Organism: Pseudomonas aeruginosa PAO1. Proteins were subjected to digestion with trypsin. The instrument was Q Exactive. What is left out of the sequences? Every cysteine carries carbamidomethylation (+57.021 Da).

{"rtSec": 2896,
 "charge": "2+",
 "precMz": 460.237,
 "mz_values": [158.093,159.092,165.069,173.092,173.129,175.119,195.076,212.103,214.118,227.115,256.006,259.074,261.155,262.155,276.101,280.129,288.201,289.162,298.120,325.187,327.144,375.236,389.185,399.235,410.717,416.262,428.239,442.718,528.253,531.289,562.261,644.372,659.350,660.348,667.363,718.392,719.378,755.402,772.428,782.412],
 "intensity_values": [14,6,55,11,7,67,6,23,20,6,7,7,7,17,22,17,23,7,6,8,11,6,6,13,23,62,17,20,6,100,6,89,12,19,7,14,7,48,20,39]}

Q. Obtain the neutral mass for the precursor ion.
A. That works out to 918.459 Da: (m/z − 1.00728) × 2.

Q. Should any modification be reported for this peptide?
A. Yes, report oxidation on M1.

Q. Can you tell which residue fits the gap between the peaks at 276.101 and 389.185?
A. The observed gap, 113.084, agrees with the residue mass of leucine or isoleucine (L/I), 113.084.

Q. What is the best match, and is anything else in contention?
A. M[+15.9949]QLDQIR (prob. 0.99)

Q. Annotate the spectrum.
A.
| m/z | ion |
|---|---|
| 531.289 | y4 |
| 644.372 | y5 |
| 175.119 | y1 |
| 416.262 | y3 |
| 755.402 | y6-NH3 |
| 212.103 | b2-CH4SO |
| 288.201 | y2 |
| 276.101 | b2 |
| 772.428 | y6 |
| 428.239 | precursor-CH4SO++ |
| 158.093 | y1-NH3 |
| 399.235 | y3-NH3 |
| 325.187 | b3-CH4SO |
| 259.074 | b2-NH3 |
| 389.185 | b3 |

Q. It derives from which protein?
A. DNA-directed RNA polymerase subunit beta (rpoB, Q51561), residues 956 to 962.

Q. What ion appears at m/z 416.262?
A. At m/z 416.262: y3, corresponding to the last 3 residues (QIR), charge 1+.

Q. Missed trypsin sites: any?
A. It has none.